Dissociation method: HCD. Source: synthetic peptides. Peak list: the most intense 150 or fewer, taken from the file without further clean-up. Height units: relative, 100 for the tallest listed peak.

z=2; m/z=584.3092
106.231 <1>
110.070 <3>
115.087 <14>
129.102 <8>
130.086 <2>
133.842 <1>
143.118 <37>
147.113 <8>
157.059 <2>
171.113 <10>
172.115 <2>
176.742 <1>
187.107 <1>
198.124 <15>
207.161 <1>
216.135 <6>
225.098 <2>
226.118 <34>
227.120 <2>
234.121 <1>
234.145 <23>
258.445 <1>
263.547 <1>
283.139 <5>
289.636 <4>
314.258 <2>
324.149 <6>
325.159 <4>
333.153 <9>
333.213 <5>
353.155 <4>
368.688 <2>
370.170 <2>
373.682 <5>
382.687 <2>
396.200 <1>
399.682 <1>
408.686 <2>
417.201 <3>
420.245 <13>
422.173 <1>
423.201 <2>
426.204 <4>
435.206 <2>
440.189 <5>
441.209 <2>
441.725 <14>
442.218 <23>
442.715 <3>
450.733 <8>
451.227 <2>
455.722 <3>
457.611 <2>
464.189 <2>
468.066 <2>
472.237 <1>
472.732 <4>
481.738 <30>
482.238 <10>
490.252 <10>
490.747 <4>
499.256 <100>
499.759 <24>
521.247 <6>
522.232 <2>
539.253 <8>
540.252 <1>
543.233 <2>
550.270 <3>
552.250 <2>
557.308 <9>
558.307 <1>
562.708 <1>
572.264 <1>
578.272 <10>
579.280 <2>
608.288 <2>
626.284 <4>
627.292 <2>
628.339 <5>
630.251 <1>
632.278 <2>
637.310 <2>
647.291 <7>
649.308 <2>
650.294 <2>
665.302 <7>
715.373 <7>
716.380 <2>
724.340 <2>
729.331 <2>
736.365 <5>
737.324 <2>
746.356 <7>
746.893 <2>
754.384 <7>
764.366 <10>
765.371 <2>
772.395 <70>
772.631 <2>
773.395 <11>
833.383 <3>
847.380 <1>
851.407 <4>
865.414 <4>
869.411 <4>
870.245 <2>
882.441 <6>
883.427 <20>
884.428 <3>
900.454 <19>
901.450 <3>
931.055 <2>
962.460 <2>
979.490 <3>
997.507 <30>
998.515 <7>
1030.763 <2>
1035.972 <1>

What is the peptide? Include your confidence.
AVPQGSAHSVSK
P(correct): 99%

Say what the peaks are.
{"110.070": "immonium H", "129.102": "y1-H2O", "130.086": "y1-NH3", "143.118": "a2", "147.113": "y1", "171.113": "b2", "172.115": "b2 M+1", "187.107": "int(SV)", "198.124": "int(PQ-CO)", "216.135": "y2-H2O", "225.098": "int(HS)", "226.118": "int(PQ)", "227.120": "int(PQ) M+1", "234.145": "y2", "283.139": "int(PQG)", "333.213": "y3", "353.155": "int(GSAH)", "370.170": "int(PQGS)", "420.245": "y4", "441.209": "int(PQGSA)", "441.725": "y9-H2O^2", "442.218": "y9-NH3^2", "450.733": "y9^2", "490.252": "y10-H2O^2", "490.747": "y10-NH3^2", "499.256": "y10^2", "499.759": "y10^2 M+1", "557.308": "y5", "558.307": "y5 M+1", "578.272": "int(PQGSAH)", "579.280": "int(PQGSAH) M+1", "628.339": "y6", "715.373": "y7", "716.380": "y7 M+1", "754.384": "y8-H2O", "772.395": "y8", "773.395": "y8 M+1", "882.441": "y9-H2O", "883.427": "y9-NH3", "884.428": "y9-NH3 M+1", "900.454": "y9", "901.450": "y9 M+1", "979.490": "y10-H2O", "997.507": "y10", "998.515": "y10 M+1"}